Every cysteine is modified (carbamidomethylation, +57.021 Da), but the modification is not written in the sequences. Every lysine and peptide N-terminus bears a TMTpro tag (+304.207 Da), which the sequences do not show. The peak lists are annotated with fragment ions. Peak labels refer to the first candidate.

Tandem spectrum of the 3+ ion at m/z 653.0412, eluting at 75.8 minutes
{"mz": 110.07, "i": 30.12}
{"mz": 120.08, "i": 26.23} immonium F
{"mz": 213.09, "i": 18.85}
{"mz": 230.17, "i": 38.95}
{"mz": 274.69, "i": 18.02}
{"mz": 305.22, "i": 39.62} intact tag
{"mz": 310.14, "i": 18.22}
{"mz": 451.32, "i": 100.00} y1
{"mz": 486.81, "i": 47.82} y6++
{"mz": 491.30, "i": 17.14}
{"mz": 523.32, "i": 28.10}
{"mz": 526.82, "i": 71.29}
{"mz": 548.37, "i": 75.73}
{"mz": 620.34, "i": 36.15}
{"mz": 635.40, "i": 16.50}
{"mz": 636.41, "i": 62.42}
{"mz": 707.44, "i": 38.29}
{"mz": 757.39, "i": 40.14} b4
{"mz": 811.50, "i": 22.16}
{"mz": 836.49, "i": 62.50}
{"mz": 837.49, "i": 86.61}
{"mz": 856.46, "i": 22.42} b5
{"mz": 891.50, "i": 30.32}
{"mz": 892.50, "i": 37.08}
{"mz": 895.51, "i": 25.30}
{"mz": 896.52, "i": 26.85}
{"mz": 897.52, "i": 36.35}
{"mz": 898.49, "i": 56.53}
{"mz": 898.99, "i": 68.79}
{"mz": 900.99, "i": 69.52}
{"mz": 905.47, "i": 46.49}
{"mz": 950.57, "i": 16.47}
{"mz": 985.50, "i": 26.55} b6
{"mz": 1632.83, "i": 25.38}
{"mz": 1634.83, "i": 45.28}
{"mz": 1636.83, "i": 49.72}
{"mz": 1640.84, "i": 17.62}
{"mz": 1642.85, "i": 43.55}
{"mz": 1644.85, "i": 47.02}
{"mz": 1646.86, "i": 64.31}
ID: MSSFVEPPDIVK - probable
PTMs: only the fixed ones; Elemental formula: C77[13C]14H147N15[15N]4O25S; Theoretical neutral mass: 1956.0887 Da; Mass error: +6.7 ppm; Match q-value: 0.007; Source protein: Lysine-specific demethylase PHF2 (PHF2, O75151); Protein's organism: Homo sapiens; Observed mass: 1956.102 Da; Order not shown by the fragments: M1-F4, P7-V11

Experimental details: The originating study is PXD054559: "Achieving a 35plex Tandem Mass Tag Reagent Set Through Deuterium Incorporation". The sample is from Homo sapiens. Experimental condition: material: cells. Peptides were produced with trypsin as the protease. Fragmentation type: HCD.